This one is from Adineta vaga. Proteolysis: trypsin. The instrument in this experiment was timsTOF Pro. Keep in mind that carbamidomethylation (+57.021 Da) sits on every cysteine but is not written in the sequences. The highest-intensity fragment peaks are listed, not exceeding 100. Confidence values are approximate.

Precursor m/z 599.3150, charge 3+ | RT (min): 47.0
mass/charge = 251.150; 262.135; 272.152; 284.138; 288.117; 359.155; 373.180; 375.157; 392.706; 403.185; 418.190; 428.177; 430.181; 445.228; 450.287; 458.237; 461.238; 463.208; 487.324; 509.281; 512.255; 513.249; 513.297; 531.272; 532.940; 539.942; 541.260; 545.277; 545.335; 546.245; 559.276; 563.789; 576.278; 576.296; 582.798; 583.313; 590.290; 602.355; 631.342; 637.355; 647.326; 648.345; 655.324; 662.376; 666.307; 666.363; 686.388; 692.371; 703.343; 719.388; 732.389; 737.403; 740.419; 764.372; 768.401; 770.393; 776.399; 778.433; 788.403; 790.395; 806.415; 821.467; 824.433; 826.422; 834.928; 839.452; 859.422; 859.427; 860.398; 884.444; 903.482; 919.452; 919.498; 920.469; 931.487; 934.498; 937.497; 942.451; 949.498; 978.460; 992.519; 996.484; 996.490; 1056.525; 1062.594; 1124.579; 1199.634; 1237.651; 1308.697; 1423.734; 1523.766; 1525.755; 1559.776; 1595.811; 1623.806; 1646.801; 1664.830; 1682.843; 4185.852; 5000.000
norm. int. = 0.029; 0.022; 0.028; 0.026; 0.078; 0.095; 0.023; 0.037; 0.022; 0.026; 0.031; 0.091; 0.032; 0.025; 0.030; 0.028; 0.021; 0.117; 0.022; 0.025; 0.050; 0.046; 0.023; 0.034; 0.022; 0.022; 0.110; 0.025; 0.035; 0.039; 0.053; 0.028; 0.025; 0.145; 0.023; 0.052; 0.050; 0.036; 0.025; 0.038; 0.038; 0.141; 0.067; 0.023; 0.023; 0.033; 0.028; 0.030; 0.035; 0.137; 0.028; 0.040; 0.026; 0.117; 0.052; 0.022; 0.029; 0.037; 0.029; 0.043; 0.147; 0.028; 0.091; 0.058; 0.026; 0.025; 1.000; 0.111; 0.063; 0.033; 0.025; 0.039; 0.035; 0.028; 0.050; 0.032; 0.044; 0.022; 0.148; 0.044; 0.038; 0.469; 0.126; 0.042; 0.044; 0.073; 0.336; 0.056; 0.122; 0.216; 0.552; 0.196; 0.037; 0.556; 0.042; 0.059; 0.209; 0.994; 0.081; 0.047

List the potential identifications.
ISATDALKHPWICQR [high]

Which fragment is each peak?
[(859.422, "y6"), (1682.843, "y14"), (1595.811, "y13"), (996.484, "y7"), (1423.734, "y11"), (1664.830, "y14-H2O"), (576.296, "y4"), (1308.697, "y10"), (463.208, "y3"), (541.260, "b6-H2O"), (359.155, "int ATDA"), (288.117, "int ATD"), (1124.579, "y8"), (1237.651, "y9"), (559.276, "b6"), (937.497, "b9"), (919.498, "b9-H2O"), (284.138, "int PW"), (373.180, "y5-NH3++")]

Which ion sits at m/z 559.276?
Peak at m/z 559.276, assigned b6: the first 6 residues (ISATDA), charge 1+.

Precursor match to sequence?
Since the calculated m/z is 599.3139, the error works out to +1.8 ppm.